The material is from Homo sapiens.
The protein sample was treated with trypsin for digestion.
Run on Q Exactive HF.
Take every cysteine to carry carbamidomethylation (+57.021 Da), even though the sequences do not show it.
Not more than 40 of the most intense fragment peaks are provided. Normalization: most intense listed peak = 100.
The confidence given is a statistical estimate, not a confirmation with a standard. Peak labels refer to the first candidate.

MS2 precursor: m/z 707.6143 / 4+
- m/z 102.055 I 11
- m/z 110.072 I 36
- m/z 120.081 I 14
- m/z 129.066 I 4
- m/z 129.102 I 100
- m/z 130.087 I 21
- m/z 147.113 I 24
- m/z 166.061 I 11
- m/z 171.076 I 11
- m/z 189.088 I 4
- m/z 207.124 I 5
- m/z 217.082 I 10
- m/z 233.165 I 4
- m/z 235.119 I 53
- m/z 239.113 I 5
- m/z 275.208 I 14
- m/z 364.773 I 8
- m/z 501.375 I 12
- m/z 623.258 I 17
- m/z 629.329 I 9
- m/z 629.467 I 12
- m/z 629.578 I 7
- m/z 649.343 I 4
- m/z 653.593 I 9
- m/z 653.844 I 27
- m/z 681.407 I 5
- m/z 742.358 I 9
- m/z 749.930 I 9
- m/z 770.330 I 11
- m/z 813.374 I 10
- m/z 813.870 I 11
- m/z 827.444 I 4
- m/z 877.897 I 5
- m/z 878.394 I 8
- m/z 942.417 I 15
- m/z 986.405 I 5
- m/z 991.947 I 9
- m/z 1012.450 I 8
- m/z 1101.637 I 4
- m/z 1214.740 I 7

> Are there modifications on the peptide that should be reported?
No, nothing to report.

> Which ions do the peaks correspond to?
y1+ 147.113
y2+ 275.208
y4+ 501.375
y5+ 629.467
y6++ 364.773
y9+ 1101.637
y10+ 1214.740
y11++ 681.407
y12++ 749.930
y20++++ 629.329
y21++++ 653.593
b2+ 217.082
b8+ 986.405
y1-H2O+ 129.102
y1-NH3+ 130.087
a2+ 189.088
int(PHLCD) 623.258
int(PHLCDF) 770.330
immonium E 102.055
immonium H 110.072
immonium F 120.081
y20++++ M+1 629.578

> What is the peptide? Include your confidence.
TDPHLCDFLETHFLDEEVKLIKK
Posterior probability: 0.99